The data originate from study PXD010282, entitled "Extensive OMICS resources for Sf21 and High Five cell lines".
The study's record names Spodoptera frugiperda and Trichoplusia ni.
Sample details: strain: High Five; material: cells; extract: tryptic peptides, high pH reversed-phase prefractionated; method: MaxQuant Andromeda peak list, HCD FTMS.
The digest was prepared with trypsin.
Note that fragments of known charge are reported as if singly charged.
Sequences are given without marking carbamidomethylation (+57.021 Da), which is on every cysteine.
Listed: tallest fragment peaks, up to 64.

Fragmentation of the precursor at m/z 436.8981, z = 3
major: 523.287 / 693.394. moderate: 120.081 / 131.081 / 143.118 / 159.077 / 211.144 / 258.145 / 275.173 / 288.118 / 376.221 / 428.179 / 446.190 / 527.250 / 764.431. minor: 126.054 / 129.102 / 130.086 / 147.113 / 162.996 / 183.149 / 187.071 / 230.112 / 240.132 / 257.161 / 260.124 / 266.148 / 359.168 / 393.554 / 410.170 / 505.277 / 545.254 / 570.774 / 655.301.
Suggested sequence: SATGEVAGIFTQK
Confidence in the match: 0.99
Modifications: none
Chemical formula: C57H93N15O20
Mass error: +0.3 ppm
Source protein: Eukaryotic translation initiation factor 2A (LOC113492764, A0A7E5VD70)
Residues whose order the peaks leave open: S1-A2, G4-E5, G8-I9
Matched peaks: 120.081 F immonium, 129.102 y1-H2O, 130.086 y1-NH3, 131.081 a2, 147.113 y1, 159.077 b2, 187.071 internal-GE, 230.112 internal-TQ, 257.161 y2-H2O, 258.145 y2-NH3, 260.124 b3, 275.173 y2, 288.118 internal-TGE, 376.221 y3, 428.179 b5-H2O, 446.190 b5, 505.277 y4-H2O, 523.287 y4, 527.250 b6-H2O, 545.254 b6, 655.301 b8-H2O, 693.394 y6, 764.431 y7